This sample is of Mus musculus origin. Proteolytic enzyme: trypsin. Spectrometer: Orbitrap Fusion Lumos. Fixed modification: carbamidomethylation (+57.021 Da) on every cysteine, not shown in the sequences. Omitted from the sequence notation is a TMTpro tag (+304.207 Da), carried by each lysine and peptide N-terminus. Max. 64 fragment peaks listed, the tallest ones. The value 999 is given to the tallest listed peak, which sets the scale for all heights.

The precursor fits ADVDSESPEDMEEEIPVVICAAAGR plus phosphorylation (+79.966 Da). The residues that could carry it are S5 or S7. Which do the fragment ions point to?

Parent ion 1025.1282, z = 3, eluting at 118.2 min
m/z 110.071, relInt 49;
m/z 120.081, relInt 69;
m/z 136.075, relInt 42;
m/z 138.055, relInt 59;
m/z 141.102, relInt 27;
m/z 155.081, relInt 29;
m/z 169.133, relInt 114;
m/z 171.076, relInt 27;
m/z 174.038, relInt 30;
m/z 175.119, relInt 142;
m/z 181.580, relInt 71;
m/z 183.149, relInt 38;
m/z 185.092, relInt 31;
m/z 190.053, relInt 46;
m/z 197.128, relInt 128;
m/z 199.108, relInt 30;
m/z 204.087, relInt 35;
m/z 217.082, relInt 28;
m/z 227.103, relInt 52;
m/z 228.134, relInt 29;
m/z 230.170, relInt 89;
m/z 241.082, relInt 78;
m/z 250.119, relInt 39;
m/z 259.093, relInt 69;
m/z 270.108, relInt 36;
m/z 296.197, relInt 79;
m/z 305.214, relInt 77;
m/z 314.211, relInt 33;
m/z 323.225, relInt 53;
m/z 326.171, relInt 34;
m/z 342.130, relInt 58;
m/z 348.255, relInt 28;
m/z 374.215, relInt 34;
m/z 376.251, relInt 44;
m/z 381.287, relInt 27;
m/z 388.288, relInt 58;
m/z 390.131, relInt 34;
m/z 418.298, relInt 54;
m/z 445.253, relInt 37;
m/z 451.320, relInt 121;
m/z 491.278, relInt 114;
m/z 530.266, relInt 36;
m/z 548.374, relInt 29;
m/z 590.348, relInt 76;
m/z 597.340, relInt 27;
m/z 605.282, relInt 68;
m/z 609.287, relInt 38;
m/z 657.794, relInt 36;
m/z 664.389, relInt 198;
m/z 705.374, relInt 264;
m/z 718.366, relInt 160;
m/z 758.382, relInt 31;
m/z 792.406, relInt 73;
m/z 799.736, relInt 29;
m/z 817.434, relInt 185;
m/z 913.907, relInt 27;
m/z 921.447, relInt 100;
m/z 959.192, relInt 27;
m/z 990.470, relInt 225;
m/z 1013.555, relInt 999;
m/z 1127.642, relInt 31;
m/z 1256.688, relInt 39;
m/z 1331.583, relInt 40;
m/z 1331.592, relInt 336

S7 accounts for b5 at 792.406 and b6 at 921.447, which S5 cannot do. Modified at S7: ADVDSES[+79.9663]PEDMEEEIPVVICAAAGR.

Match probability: 0.99
Assignments:
175.12 y1
374.22 y4
445.25 y5
605.28 y6
718.37 y7
817.43 y8
1013.56 y10
376.25 b1
491.28 b2
590.35 b3
705.37 b4
792.41 b5
921.45 b6
990.47 b7-98
1331.59 b10-98
348.26 a1
169.13 int(PV-28)
197.13 int(PV)
199.11 int(PE-28)
217.08 int(SE)
227.10 int(PE)
241.08 int(EE-18)
259.09 int(EE)
296.20 int(PVV)
342.13 int(PED)
390.13 int(MEE)
305.21 intact tag